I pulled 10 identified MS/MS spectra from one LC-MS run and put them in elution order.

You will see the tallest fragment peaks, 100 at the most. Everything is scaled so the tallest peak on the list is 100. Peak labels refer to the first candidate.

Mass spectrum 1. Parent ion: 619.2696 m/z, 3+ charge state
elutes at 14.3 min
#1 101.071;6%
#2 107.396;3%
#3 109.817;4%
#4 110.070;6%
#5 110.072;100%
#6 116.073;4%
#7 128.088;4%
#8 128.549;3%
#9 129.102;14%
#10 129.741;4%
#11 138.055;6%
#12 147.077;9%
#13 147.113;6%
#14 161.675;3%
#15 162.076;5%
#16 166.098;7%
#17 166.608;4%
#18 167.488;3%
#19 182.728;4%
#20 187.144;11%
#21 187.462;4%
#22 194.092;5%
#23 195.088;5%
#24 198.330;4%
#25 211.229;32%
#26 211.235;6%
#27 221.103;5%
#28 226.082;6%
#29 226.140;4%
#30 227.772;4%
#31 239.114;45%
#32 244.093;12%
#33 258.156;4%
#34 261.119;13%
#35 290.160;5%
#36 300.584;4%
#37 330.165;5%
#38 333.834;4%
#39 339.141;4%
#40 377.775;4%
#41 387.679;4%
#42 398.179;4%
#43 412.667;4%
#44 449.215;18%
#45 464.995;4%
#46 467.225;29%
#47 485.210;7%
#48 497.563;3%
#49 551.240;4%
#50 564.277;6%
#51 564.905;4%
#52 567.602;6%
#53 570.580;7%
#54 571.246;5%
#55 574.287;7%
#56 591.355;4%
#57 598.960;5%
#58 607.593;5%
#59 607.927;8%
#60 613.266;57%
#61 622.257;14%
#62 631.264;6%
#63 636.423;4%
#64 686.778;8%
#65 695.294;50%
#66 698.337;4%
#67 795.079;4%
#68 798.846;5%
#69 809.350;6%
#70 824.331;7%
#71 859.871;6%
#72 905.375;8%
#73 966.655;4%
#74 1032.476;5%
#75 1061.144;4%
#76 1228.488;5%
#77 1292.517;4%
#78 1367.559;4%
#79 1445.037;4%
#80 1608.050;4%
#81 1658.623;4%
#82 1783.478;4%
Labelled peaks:
147.077	y(1)
261.119	y(2)
398.179	y(3)
485.210	y(4)
824.331	y(7)
412.667	y(7)^2
1292.517	y(11)
695.294	y(12)^2
809.350	y(14)^2
859.871	y(15)^2
239.114	b(2)
467.225	b(4)
564.277	b(5)
1032.476	b(9)
244.093	y(2)-17
686.778	y(12)-17^2
221.103	b(2)-18
449.215	b(4)-18
613.266	prec-18^3
330.165	TID internal
339.141	NHS internal
101.071	immonium Q
110.072	immonium H
Peptide candidates:
* HTIDPPQENHSDSHNQ (confidence 0.99)
Error: -0.6 ppm | Taxon: Bacillus subtilis

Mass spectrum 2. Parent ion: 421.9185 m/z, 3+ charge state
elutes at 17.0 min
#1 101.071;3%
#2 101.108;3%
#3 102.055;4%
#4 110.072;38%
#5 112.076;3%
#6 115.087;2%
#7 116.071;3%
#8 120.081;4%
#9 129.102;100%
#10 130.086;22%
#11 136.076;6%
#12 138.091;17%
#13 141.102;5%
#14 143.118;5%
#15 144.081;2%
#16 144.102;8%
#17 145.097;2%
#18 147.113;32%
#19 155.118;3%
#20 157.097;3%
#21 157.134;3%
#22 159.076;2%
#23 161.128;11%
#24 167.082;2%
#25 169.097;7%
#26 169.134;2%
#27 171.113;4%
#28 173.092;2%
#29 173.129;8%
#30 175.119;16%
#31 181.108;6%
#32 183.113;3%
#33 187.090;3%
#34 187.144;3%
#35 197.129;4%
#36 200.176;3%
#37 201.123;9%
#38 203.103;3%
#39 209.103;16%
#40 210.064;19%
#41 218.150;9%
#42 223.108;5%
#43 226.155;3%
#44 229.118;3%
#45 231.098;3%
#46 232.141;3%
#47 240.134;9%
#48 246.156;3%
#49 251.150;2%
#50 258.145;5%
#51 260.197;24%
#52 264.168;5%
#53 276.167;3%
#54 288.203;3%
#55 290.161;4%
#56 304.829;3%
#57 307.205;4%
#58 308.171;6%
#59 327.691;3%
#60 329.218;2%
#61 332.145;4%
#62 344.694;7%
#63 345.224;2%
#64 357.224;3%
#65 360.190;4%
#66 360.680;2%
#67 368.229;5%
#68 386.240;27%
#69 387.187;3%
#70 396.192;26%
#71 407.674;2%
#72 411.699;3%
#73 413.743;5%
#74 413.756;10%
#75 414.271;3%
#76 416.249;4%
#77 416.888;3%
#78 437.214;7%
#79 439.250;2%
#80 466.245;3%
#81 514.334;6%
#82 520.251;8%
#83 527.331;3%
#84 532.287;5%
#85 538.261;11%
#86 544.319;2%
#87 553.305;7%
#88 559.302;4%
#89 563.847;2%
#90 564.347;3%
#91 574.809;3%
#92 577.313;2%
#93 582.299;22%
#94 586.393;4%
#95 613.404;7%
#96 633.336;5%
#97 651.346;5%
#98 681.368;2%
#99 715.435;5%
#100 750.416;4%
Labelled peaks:
147.113	y(1)
218.150	y(2)
145.097	y(3)^2
386.240	y(4)
514.334	y(5)
613.404	y(6)
307.205	y(6)^2
414.271	y(8)^2
563.847	y(11)^2
209.103	b(2)
308.171	b(3)
437.214	b(4)
538.261	b(5)
651.346	b(6)
750.416	b(7)
129.102	y(1)-18
130.086	y(1)-17
201.123	y(2)-17
368.229	y(4)-18
290.161	b(3)-18
520.251	b(5)-18
633.336	b(6)-18
181.108	a(2)
240.134	PAA internal
101.108	immonium K
102.055	immonium E
110.072	immonium H
564.347	y(11)^2 iso1
Peptide candidates:
* HAVETIVKPAAK (confidence 0.99)
Error: -0.8 ppm | Taxon: Bacillus subtilis

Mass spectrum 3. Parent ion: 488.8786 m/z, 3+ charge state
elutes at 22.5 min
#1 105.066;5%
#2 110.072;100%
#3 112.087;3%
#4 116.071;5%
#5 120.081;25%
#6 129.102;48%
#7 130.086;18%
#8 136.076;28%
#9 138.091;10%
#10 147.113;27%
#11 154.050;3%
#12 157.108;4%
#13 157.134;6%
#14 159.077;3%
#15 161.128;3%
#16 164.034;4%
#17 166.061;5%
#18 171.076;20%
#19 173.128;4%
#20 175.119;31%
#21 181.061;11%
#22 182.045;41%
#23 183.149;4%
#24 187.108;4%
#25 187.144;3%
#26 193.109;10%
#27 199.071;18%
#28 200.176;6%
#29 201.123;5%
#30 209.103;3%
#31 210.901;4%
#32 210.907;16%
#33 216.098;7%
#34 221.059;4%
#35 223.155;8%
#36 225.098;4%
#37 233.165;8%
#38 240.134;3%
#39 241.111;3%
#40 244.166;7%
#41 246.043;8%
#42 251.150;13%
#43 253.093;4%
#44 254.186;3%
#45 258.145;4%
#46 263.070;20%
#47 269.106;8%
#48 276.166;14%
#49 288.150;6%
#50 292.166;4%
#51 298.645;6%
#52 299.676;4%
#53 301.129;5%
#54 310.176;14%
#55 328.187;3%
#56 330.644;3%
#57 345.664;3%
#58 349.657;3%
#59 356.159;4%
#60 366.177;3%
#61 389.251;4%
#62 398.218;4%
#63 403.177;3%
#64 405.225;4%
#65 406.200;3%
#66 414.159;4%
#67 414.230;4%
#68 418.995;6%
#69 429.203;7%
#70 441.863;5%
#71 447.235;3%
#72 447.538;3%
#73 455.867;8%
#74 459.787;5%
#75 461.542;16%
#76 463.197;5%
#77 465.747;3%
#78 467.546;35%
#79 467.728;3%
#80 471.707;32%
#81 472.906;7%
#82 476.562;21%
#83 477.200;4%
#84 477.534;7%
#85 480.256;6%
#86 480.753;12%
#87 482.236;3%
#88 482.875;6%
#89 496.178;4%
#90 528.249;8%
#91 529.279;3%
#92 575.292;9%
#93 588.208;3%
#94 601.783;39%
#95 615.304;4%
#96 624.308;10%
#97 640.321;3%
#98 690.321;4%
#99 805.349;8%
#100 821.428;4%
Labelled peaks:
147.113	y(1)
310.176	y(2)
447.235	y(3)
575.292	y(5)
288.150	y(5)^2
690.321	y(6)
345.664	y(6)^2
805.349	y(7)
403.177	y(7)^2
471.707	y(8)^2
528.249	y(9)^2
601.783	y(10)^2
263.070	b(2)
330.644	b(5)^2
129.102	y(1)-18
130.086	y(1)-17
292.166	y(2)-18
463.197	y(8)-17^2
199.071	b(2)-64
467.546	prec-64^3
482.875	prec-18^3
366.177	IHD internal
398.218	FIH internal
110.072	immonium H
120.081	immonium F
136.076	immonium Y
Peptide candidates:
* DM[Oxidation]FIHDDGAHYK (confidence 0.99)
Error: +0.0 ppm | Taxon: Bacillus subtilis

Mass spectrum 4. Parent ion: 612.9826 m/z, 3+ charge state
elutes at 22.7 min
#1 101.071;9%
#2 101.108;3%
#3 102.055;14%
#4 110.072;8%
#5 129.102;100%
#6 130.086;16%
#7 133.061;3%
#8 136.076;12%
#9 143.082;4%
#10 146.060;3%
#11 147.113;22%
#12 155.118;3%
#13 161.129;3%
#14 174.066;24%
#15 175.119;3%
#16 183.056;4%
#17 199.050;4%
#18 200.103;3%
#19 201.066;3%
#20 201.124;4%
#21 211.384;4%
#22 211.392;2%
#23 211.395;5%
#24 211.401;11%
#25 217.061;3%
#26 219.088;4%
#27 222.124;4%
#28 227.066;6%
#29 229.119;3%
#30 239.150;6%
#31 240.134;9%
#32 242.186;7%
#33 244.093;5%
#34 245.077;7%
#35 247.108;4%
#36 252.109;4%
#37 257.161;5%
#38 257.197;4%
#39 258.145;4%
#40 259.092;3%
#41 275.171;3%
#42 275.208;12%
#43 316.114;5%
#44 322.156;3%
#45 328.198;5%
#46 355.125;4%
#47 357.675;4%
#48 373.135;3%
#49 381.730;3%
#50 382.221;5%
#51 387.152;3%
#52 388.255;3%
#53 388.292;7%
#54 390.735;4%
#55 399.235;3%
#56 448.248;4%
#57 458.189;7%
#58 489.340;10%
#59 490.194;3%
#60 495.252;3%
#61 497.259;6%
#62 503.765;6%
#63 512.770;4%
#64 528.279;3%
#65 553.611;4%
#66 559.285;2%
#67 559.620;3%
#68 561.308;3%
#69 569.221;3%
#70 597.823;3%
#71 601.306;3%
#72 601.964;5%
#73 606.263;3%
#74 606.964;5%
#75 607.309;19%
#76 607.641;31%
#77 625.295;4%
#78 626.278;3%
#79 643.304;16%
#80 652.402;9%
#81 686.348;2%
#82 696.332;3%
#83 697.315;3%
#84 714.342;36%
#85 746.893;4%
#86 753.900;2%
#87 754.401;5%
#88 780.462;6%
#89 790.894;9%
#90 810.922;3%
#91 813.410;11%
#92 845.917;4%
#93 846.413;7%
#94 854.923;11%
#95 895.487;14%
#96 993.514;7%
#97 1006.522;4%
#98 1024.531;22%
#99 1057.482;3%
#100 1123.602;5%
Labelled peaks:
147.113	y(1)
275.208	y(2)
388.292	y(3)
489.340	y(4)
652.402	y(5)
780.462	y(6)
390.735	y(6)^2
895.487	y(7)
448.248	y(7)^2
1024.531	y(8)
512.770	y(8)^2
1123.602	y(9)
597.823	y(10)^2
790.894	y(14)^2
854.923	y(15)^2
257.161	b(2)
328.198	b(3)
399.235	b(4)
528.279	b(5)
643.304	b(6)
322.156	b(6)^2
714.342	b(7)
357.675	b(7)^2
813.410	b(8)
1057.482	b(10)
845.917	b(15)^2
129.102	y(1)-18
130.086	y(1)-17
257.197	y(2)-18
381.730	y(6)-18^2
382.221	y(6)-17^2
1006.522	y(8)-18
503.765	y(8)-18^2
846.413	y(15)-17^2
239.150	b(2)-18
240.134	b(2)-17
625.295	b(6)-18
626.278	b(6)-17
696.332	b(7)-18
697.315	b(7)-17
101.108	a(1)
686.348	a(7)
607.309	prec-17^3
143.082	AA internal
200.103	QA internal
201.124	VE-28 internal
227.066	ED-18 internal
229.119	VE internal
242.186	LK internal
244.093	DQ internal
245.077	ED internal
316.114	AED internal
355.125	EDQ-18 internal
373.135	EDQ internal
387.152	AAED internal
101.071	immonium Q
102.055	immonium E
136.076	immonium Y
607.641	prec-17^3 iso1
Peptide candidates:
* KQAAEDAVEDQYTLKK (confidence 0.99)
Error: -0.3 ppm | Taxon: Bacillus subtilis

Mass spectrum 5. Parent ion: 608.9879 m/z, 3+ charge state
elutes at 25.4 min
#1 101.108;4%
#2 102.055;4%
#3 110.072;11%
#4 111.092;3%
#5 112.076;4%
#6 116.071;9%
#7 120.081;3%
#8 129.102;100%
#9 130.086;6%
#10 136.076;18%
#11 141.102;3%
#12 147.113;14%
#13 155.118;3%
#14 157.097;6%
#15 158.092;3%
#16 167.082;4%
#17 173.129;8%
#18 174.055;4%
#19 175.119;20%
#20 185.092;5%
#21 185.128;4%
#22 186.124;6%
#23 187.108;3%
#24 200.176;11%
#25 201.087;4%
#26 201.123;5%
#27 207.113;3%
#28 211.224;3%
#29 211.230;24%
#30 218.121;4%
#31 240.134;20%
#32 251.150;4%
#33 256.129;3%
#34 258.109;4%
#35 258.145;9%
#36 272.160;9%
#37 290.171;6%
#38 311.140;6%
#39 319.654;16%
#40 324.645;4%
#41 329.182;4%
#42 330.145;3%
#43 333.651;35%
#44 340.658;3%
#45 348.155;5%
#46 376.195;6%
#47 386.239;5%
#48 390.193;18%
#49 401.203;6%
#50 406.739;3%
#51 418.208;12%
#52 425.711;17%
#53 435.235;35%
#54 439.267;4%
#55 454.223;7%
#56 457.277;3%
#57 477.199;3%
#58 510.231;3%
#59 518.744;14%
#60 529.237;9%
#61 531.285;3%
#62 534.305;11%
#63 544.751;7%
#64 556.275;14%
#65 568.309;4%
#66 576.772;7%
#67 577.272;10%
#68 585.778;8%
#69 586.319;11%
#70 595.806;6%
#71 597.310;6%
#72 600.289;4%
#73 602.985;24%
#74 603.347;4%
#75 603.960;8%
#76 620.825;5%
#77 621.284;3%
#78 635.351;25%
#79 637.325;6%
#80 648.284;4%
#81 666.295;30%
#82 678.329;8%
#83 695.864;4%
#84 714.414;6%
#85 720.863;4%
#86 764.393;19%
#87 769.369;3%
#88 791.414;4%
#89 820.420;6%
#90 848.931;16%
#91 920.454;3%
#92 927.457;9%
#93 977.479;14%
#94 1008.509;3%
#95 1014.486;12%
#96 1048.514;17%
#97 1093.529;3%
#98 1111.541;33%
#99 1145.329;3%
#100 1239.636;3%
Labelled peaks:
175.119	y(1)
435.235	y(3)
218.121	y(3)^2
534.305	y(4)
635.351	y(5)
764.393	y(6)
927.457	y(7)
1014.486	y(8)
1111.541	y(9)
556.275	y(9)^2
1239.636	y(10)
820.420	y(14)^2
848.931	y(15)^2
186.124	b(2)
386.239	b(4)
457.277	b(5)
586.319	b(6)
714.414	b(7)
531.285	b(10)^2
595.806	b(11)^2
695.864	b(13)^2
158.092	y(1)-17
418.208	y(3)-17
1093.529	y(9)-18
256.129	b(3)-17
439.267	b(5)-18
568.309	b(6)-18
637.325	b(12)-18^2
101.108	a(1)
602.985	prec-18^3
240.134	GSL-18 internal
258.145	GSL internal
272.160	SLA internal
329.182	AEK internal
330.145	PSY-18 internal
348.155	PSY internal
401.203	SLAE internal
477.199	PSYE internal
102.055	immonium E
136.076	immonium Y
Peptide candidates:
* KGSLAEKPSYETVPYR (confidence 0.99)
Error: +0.1 ppm | Taxon: Bacillus subtilis

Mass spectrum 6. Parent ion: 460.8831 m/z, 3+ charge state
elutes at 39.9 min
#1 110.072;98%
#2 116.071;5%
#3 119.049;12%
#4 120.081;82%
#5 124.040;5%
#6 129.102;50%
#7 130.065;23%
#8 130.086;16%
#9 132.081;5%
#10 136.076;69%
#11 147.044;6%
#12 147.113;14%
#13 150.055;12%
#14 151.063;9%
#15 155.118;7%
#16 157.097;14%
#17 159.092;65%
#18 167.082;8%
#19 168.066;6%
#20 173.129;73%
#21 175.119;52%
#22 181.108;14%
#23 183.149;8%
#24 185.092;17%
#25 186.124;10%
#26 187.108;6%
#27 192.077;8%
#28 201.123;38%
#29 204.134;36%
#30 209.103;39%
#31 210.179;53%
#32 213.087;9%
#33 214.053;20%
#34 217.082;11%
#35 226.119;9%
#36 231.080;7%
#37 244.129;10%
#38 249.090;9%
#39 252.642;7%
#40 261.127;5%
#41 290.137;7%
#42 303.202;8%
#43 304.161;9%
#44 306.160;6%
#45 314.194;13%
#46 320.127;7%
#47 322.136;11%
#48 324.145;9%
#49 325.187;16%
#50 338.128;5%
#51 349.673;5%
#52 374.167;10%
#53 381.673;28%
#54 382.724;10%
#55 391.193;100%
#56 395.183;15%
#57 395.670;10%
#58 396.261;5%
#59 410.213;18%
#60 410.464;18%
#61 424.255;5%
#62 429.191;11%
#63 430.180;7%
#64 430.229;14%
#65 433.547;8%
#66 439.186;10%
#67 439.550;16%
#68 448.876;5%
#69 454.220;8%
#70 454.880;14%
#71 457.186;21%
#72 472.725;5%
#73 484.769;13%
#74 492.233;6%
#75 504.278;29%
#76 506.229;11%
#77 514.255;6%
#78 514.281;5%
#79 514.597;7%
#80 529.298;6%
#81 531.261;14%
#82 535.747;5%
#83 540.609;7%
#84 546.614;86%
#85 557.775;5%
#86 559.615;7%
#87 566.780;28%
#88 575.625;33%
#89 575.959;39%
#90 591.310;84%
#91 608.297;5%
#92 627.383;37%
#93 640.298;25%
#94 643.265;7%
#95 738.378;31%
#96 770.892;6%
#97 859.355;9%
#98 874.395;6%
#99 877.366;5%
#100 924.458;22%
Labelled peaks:
175.119	y(1)
304.161	y(2)
391.193	y(3)
504.278	y(4)
252.642	y(4)^2
591.310	y(5)
738.378	y(6)
924.458	y(7)
531.261	y(8)^2
566.780	y(9)^2
640.298	y(10)^2
249.090	b(2)
320.127	b(3)
457.186	b(4)
643.265	b(5)
322.136	b(5)^2
395.670	b(6)^2
877.366	b(7)
439.186	b(7)^2
374.167	y(3)-17
244.129	y(4)-17^2
454.220	y(7)-17^2
557.775	y(9)-18^2
608.297	y(10)-64^2
185.092	b(2)-64
231.080	b(2)-18
859.355	b(7)-18
430.180	b(7)-18^2
429.191	a(4)
439.550	prec-64^3
454.880	prec-18^3
173.129	SI-28 internal
181.108	AH-28 internal
201.123	SI internal
209.103	AH internal
217.082	SE internal
324.145	HW internal
395.183	AHW internal
110.072	immonium H
120.081	immonium F
159.092	immonium W
Peptide candidates:
* TM[Oxidation]AHWFSISER (confidence 0.99)
Error: -1.3 ppm | Taxon: Bacillus subtilis

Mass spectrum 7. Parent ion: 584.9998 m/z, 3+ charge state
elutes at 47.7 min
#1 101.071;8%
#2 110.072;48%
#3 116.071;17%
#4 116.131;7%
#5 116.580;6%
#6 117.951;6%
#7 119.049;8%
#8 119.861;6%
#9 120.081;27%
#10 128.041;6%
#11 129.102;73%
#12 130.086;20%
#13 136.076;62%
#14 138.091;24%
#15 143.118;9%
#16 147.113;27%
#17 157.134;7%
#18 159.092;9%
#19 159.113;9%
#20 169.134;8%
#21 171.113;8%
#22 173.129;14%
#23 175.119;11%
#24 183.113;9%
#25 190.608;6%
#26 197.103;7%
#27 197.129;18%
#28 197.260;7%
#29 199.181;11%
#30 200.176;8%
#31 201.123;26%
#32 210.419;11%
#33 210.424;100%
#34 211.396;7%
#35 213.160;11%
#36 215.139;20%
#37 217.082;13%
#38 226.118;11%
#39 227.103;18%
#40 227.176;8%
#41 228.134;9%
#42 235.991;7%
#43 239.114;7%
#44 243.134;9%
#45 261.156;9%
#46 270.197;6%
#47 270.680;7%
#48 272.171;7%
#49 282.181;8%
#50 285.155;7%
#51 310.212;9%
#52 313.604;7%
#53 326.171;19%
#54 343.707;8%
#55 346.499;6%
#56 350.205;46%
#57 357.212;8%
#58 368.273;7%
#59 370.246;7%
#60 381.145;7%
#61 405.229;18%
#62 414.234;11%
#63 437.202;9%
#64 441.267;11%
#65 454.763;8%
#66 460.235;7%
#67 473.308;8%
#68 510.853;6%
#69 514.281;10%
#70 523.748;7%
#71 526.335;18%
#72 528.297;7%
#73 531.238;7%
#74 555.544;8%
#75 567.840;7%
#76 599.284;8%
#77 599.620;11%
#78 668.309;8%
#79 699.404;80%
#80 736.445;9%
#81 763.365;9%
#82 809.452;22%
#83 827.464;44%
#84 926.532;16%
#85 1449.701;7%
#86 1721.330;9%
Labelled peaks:
147.113	y(1)
261.156	y(2)
473.308	y(4)
699.404	y(6)
350.205	y(6)^2
526.335	b(6)
827.464	b(9)
414.234	b(9)^2
926.532	b(10)
129.102	y(1)-18
130.086	y(1)-17
357.212	y(3)-17
282.181	b(3)-17
809.452	b(9)-18
405.229	b(9)-18^2
454.763	b(10)-18^2
228.134	GIG internal
326.171	PEV internal
101.071	immonium Q
Peptide candidates:
* KGIGAVVDSVQPEVLNK (confidence 0.90)
Error: -0.3 ppm | Taxon: Bacillus subtilis

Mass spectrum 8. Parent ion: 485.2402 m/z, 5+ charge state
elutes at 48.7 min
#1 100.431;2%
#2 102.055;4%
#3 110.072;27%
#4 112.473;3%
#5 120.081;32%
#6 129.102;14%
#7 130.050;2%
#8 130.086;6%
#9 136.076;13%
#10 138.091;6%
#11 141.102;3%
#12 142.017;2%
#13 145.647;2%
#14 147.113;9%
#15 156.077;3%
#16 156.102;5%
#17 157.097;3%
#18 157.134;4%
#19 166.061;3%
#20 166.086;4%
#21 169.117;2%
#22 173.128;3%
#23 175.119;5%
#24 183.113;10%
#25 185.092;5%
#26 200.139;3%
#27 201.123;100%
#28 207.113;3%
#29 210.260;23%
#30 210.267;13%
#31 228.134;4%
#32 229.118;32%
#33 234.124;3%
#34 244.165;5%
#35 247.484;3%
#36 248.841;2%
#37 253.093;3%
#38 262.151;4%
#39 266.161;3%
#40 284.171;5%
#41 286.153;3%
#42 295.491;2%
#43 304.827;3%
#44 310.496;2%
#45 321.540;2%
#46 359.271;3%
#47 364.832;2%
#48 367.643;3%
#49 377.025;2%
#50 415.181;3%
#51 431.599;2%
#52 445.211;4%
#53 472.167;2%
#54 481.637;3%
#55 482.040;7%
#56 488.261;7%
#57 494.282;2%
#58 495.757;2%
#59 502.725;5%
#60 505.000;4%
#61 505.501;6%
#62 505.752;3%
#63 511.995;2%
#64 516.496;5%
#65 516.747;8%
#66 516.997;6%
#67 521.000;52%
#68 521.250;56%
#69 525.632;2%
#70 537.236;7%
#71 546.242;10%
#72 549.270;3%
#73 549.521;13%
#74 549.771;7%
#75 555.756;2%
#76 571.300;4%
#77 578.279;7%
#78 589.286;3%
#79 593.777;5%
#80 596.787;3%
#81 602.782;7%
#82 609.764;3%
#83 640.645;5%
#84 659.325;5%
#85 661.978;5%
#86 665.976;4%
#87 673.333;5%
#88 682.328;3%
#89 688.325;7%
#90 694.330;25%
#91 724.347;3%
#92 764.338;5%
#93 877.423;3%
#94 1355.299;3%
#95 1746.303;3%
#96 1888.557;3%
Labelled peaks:
147.113	y(1)
284.171	y(2)
488.261	y(4)
764.338	y(6)
877.423	y(7)
495.757	y(8)^2
596.787	y(10)^2
661.978	y(17)^3
694.330	y(18)^3
229.118	b(2)
129.102	y(1)-18
130.086	y(1)-17
266.161	y(2)-18
571.300	y(5)-64
201.123	a(2)
481.637	prec-18^5
102.055	immonium E
110.072	immonium H
120.081	immonium F
Peptide candidates:
* IDIPSEHTSLHDSLIEM[Oxidation]GFHK (confidence 0.99)
Error: +0.5 ppm | Taxon: Bacillus subtilis

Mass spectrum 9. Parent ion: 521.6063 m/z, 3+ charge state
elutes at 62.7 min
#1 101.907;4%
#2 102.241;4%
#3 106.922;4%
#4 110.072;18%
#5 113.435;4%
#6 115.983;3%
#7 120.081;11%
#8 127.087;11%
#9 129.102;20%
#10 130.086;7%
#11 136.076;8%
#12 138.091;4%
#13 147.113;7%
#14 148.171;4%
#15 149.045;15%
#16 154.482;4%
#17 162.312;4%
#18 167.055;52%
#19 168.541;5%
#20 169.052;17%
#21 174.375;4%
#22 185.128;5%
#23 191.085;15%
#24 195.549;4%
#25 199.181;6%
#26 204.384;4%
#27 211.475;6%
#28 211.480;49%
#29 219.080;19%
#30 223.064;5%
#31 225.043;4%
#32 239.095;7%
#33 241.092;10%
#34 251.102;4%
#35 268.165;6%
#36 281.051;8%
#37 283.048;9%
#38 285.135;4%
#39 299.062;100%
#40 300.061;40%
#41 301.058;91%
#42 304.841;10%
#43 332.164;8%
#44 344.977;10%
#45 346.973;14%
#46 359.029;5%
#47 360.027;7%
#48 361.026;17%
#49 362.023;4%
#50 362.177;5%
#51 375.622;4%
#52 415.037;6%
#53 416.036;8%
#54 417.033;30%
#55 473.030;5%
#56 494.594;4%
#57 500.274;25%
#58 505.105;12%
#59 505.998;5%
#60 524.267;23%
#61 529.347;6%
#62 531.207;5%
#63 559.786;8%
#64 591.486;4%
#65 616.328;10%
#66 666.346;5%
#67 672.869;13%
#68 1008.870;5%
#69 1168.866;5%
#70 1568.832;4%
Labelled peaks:
147.113	y(1)
666.346	y(6)
524.267	y(9)^2
559.786	y(10)^2
616.328	y(11)^2
672.869	y(12)^2
219.080	b(2)
332.164	b(3)
129.102	y(1)-18
130.086	y(1)-17
268.165	b(3)-64
191.085	a(2)
500.274	prec-64^3
110.072	immonium H
120.081	immonium F
Peptide candidates:
* M[Oxidation]ALLAPFHFDASVK (confidence 0.90)
Error: +0.5 ppm | Taxon: Bacillus subtilis

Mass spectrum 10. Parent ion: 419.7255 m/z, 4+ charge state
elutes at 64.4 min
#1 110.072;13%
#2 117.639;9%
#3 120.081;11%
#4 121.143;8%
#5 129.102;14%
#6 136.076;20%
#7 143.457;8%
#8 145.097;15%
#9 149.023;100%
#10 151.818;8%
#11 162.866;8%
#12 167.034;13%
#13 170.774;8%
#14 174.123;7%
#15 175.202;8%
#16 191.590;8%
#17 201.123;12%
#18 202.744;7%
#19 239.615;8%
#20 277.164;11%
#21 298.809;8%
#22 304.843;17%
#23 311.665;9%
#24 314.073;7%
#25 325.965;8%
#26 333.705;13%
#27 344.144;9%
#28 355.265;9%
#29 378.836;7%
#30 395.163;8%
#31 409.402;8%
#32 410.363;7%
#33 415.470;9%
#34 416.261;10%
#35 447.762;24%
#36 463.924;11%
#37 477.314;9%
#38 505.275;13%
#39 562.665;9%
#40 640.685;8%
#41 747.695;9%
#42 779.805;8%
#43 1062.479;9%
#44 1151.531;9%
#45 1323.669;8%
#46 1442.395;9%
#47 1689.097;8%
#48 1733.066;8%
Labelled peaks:
416.261	y(3)
277.164	y(4)^2
333.705	y(5)^2
447.762	y(7)^2
505.275	y(8)^2
415.470	prec-17^4
344.144	DLD internal
110.072	immonium H
120.081	immonium F
136.076	immonium Y
Peptide candidates:
* YKFDLDLDLHQLR (confidence 0.90)
Error: -0.0 ppm | Taxon: Bacillus subtilis

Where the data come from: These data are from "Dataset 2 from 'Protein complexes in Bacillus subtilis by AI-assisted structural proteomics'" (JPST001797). The sample was taken from Bacillus subtilis subsp. subtilis str. 168. In-cell DSSO crosslinking, lysis, insoluble debris fraction, tryptic digestion, SCX enrichment/fractionation then peptide SEC; LC-MS/MS on Q Exactive HF with Ultimate 3000 UHPLC. Sample conditions: strain: 168; material: cell debris (insoluble fraction); treatment: in-cell crosslinking with DSSO; fraction: SCX 14. Proteins were proteolysed with trypsin. The instrument was Q Exactive HF.